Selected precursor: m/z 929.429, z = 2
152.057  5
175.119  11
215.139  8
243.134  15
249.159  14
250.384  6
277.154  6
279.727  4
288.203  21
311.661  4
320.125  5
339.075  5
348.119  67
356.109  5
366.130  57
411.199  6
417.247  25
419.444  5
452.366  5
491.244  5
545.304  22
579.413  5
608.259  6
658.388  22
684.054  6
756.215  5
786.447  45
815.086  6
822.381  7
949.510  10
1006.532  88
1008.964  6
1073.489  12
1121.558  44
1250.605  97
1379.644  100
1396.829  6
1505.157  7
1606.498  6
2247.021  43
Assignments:
1379.64  y11
1250.61  y10
1006.53  y8
348.12  b3-H2O
366.13  b3
786.45  y6
1121.56  y9
417.25  y3
658.39  y5
545.30  y4
288.20  y2
243.13  internal LE
249.16  internal YL-CO
175.12  y1
949.51  y7
215.14  internal LE-CO
608.26  b5
277.15  internal YL
Leading candidate: DSYLEEDGYQLQELR, probability 0.99
Molecular formula: C80H120N20O31 | Calculated mass: 1856.8428 Da | Explained intensity: 80% | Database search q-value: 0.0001 | Species: Mus musculus | Neutral mass: 1856.843 Da | Stretches of unproven order: D1-Y3

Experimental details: The sample was sourced from Mus musculus. Desthiobiotinylated in vitro transcribed RNA probes on streptavidin beads incubated with differentiated CAD or N2a cell lysate; eluates TCA-precipitated, microwave-assisted trypsin digestion; nanoAcquity UPLC with Q Exactive, HCD; MaxQuant label-free. Recorded for this sample: material: RNA pull-down eluate from differentiated neuronal cell lysate; extract: desthiobiotinylated RNA affinity purification. Digestion protease: trypsin. The instrument in this experiment was Q Exactive HF. Peaks come from MaxQuant's processed lists, in which most multiply charged fragments are given as 1+.